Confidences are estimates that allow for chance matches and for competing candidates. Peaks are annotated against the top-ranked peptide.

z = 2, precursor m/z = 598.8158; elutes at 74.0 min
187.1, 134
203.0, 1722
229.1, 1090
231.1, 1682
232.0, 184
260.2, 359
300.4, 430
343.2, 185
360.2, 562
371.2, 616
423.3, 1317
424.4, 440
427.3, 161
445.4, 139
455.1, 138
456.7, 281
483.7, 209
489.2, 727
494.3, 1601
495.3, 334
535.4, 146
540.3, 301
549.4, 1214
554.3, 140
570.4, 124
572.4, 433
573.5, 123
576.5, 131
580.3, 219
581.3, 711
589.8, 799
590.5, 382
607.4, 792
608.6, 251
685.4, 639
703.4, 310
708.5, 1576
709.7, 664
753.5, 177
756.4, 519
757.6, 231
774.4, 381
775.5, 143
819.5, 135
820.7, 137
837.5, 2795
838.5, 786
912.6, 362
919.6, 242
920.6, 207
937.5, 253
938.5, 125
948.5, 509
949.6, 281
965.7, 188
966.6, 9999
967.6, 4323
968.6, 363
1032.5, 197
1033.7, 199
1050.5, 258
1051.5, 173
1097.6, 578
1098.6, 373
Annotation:
mz,ion
203.0,a2
231.1,b2
260.2,y2
360.2,b3
423.3,y3
424.4,y3 iso1
489.2,b4
494.3,y4
495.3,y4 iso1
549.4,y9^2+
607.4,y5
608.6,y5 iso1
685.4,b6-H2O
703.4,b6
708.5,y6
709.7,y6 iso1
756.4,b7-H2O
757.6,b7-H2O iso1
774.4,b7
775.5,b7 iso1
837.5,y7
838.5,y7 iso1
937.5,b8
938.5,b8 iso1
948.5,y8-H2O
966.6,y8
967.6,y8 iso1
1032.5,b9-H2O
1050.5,b9
1051.5,b9 iso1
1097.6,y9
1098.6,y9 iso1
Assignment: VMEETIAYLK
ID confidence: 99%
Other contenders: none found
PTMs: none
Calculated monoisotopic mass: 1195.6159 Da
Precursor error: +1.0 ppm
Intensity explained: 79%
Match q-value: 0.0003
From protein: Arginase (HNR31_003065, A0A7V9Z963)
Species: Thermaerobacillus caldiproteolyticus

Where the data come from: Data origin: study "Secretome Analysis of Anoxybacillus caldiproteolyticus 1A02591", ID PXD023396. Derived from Thermaerobacillus caldiproteolyticus. Experimental condition: strain: 1A02591; material: culture supernatant (secretome); medium: casein medium (0.3% casein, 0.2% yeast extract, artificial seawater, pH 7.5); time: 12 h growth at 55°C; extract: TCA/acetone precipitated proteins, trypsin digest; genome: JAEILW000000000. Proteolysis: trypsin. Run on LTQ Orbitrap Elite, fragmented with CID. Fragment masses are of low resolution, good to about 0.5 m/z.